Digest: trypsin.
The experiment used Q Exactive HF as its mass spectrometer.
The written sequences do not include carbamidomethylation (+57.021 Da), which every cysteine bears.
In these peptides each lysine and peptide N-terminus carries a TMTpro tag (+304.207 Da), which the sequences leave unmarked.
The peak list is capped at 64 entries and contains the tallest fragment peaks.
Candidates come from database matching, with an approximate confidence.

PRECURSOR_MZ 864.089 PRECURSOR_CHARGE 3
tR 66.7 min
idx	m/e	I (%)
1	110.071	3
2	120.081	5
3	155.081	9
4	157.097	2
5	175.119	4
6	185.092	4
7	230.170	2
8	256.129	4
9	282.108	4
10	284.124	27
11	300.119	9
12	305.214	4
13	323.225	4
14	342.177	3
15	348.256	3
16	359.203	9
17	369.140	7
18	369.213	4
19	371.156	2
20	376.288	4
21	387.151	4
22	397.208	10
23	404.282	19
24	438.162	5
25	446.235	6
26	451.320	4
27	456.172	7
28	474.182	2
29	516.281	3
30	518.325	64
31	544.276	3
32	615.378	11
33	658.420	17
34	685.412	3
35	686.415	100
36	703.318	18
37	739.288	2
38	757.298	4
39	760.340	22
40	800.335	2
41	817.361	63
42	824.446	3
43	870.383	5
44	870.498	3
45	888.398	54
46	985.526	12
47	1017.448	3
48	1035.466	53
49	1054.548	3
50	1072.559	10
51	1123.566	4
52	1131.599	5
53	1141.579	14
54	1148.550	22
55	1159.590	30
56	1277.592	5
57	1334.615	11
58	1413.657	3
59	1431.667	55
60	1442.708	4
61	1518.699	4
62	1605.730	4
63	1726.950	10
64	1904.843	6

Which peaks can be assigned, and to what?
120.08 (immonium F), 155.08 (int. PG), 157.10 (int. PS-CO), 175.12 (y1), 185.09 (int. PS), 256.13 (int. APS), 282.11 (int. PSD-H2O), 284.12 (int. PGE), 300.12 (int. PSD), 305.21 (whole tag), 342.18 (y3-NH3), 359.20 (y3), 371.16 (int. APSD), 376.29 (a1), 387.15 (int. PSDS), 397.21 (int. PGEL), 404.28 (b1), 446.24 (y4), 474.18 (int. PSDSS), 518.33 (b2), 544.28 (int. PGELF), 615.38 (b3), 658.42 (a4), 686.42 (b4), 703.32 (y6), 760.34 (y7), 800.34 (y8-NH3), 817.36 (y8), 870.38 (y9-H2O), 870.50 (b6), 888.40 (y9), 985.53 (b7), 1017.45 (y10-H2O), 1035.47 (y10), 1054.55 (b8-H2O), 1072.56 (b8), 1131.60 (a9), 1141.58 (b9-H2O), 1148.55 (y11), 1159.59 (b9), 1277.59 (y12), 1334.62 (y13), 1413.66 (y14-H2O), 1431.67 (y14), 1442.71 (b12), 1518.70 (y15), 1605.73 (y16), 1904.84 (y19)

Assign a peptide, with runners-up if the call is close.
1. VNPAPSDSSPGELFAGGPCSPSR, high, 99%

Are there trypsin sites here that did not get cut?
The peptide contains none.

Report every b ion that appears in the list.
b1, b2, b3, b4, b6, b7, b8, b9 and b12.

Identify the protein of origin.
PH domain leucine-rich repeat protein phosphatase 1 (Phlpp1, Q9WTR8), residues 284 to 306; the same sequence is also encoded elsewhere (other genes: 1).

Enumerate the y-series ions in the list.
y1, y3, y4, y6, y7, y8, y9, y10, y11, y12, y13, y14, y15, y16 and y19.